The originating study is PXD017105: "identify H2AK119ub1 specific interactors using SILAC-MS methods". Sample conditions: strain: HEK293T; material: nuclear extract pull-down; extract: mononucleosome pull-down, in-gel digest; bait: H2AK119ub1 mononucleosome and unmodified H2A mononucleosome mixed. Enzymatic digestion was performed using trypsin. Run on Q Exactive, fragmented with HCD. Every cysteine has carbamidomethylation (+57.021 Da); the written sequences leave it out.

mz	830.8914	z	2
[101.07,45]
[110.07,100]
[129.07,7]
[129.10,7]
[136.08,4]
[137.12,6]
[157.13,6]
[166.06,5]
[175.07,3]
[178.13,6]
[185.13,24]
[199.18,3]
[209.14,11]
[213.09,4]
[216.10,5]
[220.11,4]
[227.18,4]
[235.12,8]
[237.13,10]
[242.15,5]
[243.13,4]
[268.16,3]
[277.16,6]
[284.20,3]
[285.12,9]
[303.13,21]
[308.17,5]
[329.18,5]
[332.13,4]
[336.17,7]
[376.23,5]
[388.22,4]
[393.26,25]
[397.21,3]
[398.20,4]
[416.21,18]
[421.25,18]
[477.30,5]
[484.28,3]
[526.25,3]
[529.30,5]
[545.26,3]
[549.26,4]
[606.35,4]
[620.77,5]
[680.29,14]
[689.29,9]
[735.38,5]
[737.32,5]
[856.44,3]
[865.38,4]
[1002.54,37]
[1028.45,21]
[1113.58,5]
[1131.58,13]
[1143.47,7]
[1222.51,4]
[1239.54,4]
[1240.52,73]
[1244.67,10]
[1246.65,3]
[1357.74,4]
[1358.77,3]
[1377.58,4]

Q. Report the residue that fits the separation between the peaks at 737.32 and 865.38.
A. A residue mass of 128.06, that of glutamine (Q), matches the observed gap of 128.06.

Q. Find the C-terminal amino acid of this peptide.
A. Arginine [R].

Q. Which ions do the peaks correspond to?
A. 110.07 Imm-H, 1240.52 y11, 101.07 Imm-Q, 393.26 a4, 185.13 b2, 1028.45 y9, 421.25 b4, 680.29 y12-H2O^2, 209.14 internal-VH-CO, 237.13 internal-VH, 689.29 y12^2, 235.12 internal-HP, 1143.47 y10, 157.13 a2, 329.18 y3, 308.17 internal-AVH, 737.32 y7, 620.77 y11^2, 213.09 internal-PD, 136.08 Imm-Y, 549.26 y5, 1377.58 y12, 865.38 y8, 1222.51 y11-H2O, 284.20 b3

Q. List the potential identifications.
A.
- IAVHPDYQGMGYGSR(+10.01) | high

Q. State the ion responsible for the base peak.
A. The signal at m/z 110.07 is annotated Imm-H: the immonium ion of histidine.

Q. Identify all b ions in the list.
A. b2, b3 and b4.

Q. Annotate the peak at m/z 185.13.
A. The ion at m/z 185.13 is b2, corresponding to the first 2 residues (IA), charge 1+.

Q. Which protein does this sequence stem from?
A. RNA cytidine acetyltransferase (NAT10, Q9H0A0), residues 629 to 643.